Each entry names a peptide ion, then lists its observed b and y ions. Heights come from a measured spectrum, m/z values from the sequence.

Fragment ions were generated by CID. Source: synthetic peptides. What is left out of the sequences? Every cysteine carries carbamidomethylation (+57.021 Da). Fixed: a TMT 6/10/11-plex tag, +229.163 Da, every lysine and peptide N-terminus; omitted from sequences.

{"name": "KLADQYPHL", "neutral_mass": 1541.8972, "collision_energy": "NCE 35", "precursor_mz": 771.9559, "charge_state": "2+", "mzs": [269.16, 366.21, 443.79, 478.75, 507.82, 529.28, 587.43, 589.35, 637.88, 657.34, 700.51, 706.41, 843.40, 886.58, 956.48, 1014.63, 1177.70, 1274.75], "intensities": [8, 37, 12, 1, 5, 5, 14, 33, 35, 26, 12, 100, 4, 89, 5, 22, 86, 4], "ann": ["y2", "y3", "b4^2", "y8^2", "b5^2", "y4", "b1", "b6^2", "b7^2", "y5", "b2", "b8^2", "y7", "b4", "y8", "b5", "b6", "b7"]}

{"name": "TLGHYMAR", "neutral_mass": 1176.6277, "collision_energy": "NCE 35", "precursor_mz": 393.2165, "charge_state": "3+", "mzs": [175.12, 246.16, 270.63, 319.69, 331.22, 339.16, 367.67, 377.20, 401.23, 424.22, 444.30, 466.75, 501.32, 502.27, 540.26, 638.38, 677.32], "intensities": [4, 7, 2, 79, 1, 26, 4, 55, 14, 5, 7, 11, 88, 32, 100, 17, 2], "ann": ["y1", "y2", "y4^2", "b4^2", "b1", "y5^2", "y6^2", "y3", "b5^2", "y7^2", "b2", "b6^2", "b3", "b7^2", "y4", "b4", "y5"]}

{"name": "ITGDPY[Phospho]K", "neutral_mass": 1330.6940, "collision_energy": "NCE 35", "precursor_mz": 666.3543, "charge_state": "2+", "mzs": [343.25, 376.28, 444.30, 501.32, 616.35, 619.31, 716.36, 831.39, 888.41, 956.43, 989.45], "intensities": [6, 10, 4, 3, 100, 4, 95, 2, 4, 1, 8], "ann": ["b1", "y1", "b2", "b3", "b4", "y2", "y3", "y4", "y5", "b6", "y6"]}

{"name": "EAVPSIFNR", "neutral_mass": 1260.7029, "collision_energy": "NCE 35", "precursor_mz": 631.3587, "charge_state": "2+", "mzs": [289.16, 359.21, 430.25, 436.23, 529.32, 549.31, 636.35, 713.40, 733.40, 826.49, 832.47, 903.50, 973.56, 1087.60], "intensities": [1, 25, 49, 4, 98, 2, 1, 16, 100, 28, 19, 45, 13, 18], "ann": ["y2", "b1", "b2", "y3", "b3", "y4", "y5", "b5", "y6", "b6", "y7", "y8", "b7", "b8"]}

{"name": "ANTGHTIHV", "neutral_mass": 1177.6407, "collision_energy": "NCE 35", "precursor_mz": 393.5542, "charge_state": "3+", "mzs": [118.09, 128.08, 184.62, 235.14, 255.15, 301.21, 303.67, 332.18, 355.69, 368.23, 382.71, 406.22, 415.25, 439.73, 462.76, 469.28, 516.30, 531.29, 573.32, 606.34, 663.36, 924.51], "intensities": [5, 3, 2, 3, 14, 8, 37, 12, 35, 18, 23, 28, 8, 8, 38, 31, 9, 100, 37, 14, 3, 11], "ann": ["y1", "y2^2", "y3^2", "y4^2", "y2", "b1", "y5^2", "y6^2", "b5^2", "y3", "y7^2", "b6^2", "b2", "y8^2", "b7^2", "y4", "b3", "b8^2", "b4", "y5", "y6", "b7"]}

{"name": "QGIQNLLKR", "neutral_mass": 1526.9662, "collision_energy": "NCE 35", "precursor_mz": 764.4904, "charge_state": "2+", "mzs": [358.23, 379.78, 415.25, 500.83, 528.33, 532.38, 557.37, 585.88, 645.46, 656.39, 677.43, 758.54, 770.44, 872.59, 883.52, 996.60, 1000.65, 1113.73, 1170.75, 1353.86], "intensities": [47, 2, 28, 40, 54, 28, 3, 32, 26, 45, 100, 22, 21, 40, 17, 32, 41, 15, 91, 75], "ann": ["b1", "y4^2", "b2", "y6^2", "b3", "y2", "y7^2", "y8^2", "y3", "b4", "b8^2", "y4", "b5", "y5", "b6", "b7", "y6", "y7", "y8", "b8"]}

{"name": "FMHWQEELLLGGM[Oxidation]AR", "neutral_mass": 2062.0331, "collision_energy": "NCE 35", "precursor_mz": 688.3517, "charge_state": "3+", "mzs": [377.24, 416.21, 450.21, 480.24, 488.27, 507.23, 508.28, 544.76, 552.79, 609.28, 616.82, 620.32, 645.34, 665.83, 709.86, 722.37, 733.40, 778.91, 807.42, 831.42, 835.93, 846.49, 909.45, 944.97, 959.48, 975.53, 1088.52, 1104.57, 1217.56, 1232.63], "intensities": [2, 4, 10, 14, 2, 48, 17, 18, 2, 62, 3, 43, 16, 100, 5, 82, 18, 31, 19, 7, 2, 8, 4, 4, 2, 5, 1, 4, 2, 1], "ann": ["b1", "b4^2", "y4", "b5^2", "y9^2", "y5", "b2", "b6^2", "y10^2", "b7^2", "y11^2", "y6", "b3", "b8^2", "y12^2", "b9^2", "y7", "b10^2", "b11^2", "b4", "b12^2", "y8", "b13^2", "b14^2", "b5", "y9", "b6", "y10", "b7", "y11"]}

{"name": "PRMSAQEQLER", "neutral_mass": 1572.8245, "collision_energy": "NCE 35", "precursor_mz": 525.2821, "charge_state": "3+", "mzs": [175.12, 242.17, 304.16, 307.69, 327.22, 337.68, 351.20, 386.72, 401.71, 417.25, 437.22, 450.75, 480.74, 483.32, 515.27, 545.30, 546.26, 579.30, 614.36, 624.31, 635.84, 674.35, 700.36, 701.40, 772.43, 802.41, 873.44, 900.49, 960.47, 1029.53, 1091.52, 1157.59], "intensities": [20, 8, 5, 2, 1, 5, 5, 6, 2, 11, 10, 23, 1, 3, 33, 21, 6, 76, 2, 2, 42, 25, 100, 22, 4, 8, 5, 3, 3, 3, 3, 3], "ann": ["y1", "b2^2", "y2", "b3^2", "b1", "y5^2", "b4^2", "b5^2", "y6^2", "y3", "y7^2", "b6^2", "y8^2", "b2", "b7^2", "y4", "y9^2", "b8^2", "b3", "y10^2", "b9^2", "y5", "b10^2", "b4", "b5", "y6", "y7", "b6", "y8", "b7", "y9", "b8"]}

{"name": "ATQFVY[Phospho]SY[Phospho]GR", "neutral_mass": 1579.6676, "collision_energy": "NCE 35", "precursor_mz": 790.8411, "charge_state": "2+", "mzs": [232.14, 301.21, 402.26, 403.12, 475.17, 526.19, 530.31, 562.20, 640.74, 677.38, 776.45, 805.23, 904.30, 1019.48, 1051.37, 1106.51, 1280.47, 1349.54, 1406.56], "intensities": [4, 35, 30, 5, 11, 1, 77, 37, 2, 59, 88, 65, 37, 50, 100, 8, 46, 6, 28], "ann": ["y2", "b1", "b2", "y5^2", "y3", "y7^2", "b3", "y4", "y9^2", "b4", "b5", "y5", "y6", "b6", "y7", "b7", "y9", "b8", "b9"]}

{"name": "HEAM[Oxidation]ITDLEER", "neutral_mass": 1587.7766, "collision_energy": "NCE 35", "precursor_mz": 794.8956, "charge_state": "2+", "mzs": [304.16, 367.23, 496.27, 546.29, 547.26, 567.31, 1043.50, 1093.52, 1222.56, 1285.63], "intensities": [40, 20, 20, 100, 20, 20, 60, 20, 20, 20], "ann": ["y2", "b1", "b2", "y4", "y9^2", "b3", "b7", "y9", "y10", "b9"]}